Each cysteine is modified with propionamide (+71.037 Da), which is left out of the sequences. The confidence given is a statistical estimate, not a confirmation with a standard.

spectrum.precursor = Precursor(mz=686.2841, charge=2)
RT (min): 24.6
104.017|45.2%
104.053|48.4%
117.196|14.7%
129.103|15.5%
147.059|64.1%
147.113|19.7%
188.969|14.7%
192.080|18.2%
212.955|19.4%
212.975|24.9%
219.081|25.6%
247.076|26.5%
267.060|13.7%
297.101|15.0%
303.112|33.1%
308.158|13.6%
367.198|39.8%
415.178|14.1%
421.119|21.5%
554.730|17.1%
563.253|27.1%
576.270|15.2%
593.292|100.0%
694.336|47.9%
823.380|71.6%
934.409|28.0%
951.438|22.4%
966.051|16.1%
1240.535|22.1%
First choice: MDCQETPEGYK
Probability: 99%
PTMs: only the fixed ones; Precursor mass error: +3.9 ppm; Share of listed intensity explained: 68%; Cleavages seen: 8 of 10; From protein: Filamin B (FLNB, E1BKX7); Organism: Bos taurus; Measured neutral mass: 1370.554 Da; Residues the ladder does not order: P7-E8, G9-Y10
Ions assigned:
147.11,y1
367.20,y3
593.29,y5
694.34,y6
823.38,y7
951.44,y8
563.25,y9^2
1240.54,y10
247.08,b2
421.12,b3
129.10,y1-18
576.27,y5-17
934.41,y8-17
554.73,y9-17^2
219.08,a2
303.11,int(CQ)
104.05,imm M

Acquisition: Origin (species): Bos taurus. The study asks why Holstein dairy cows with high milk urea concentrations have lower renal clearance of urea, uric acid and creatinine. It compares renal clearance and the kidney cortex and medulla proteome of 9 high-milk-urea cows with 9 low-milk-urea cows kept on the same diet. Peptides were generated by digestion with trypsin. MS/MS acquired on Q Exactive HF.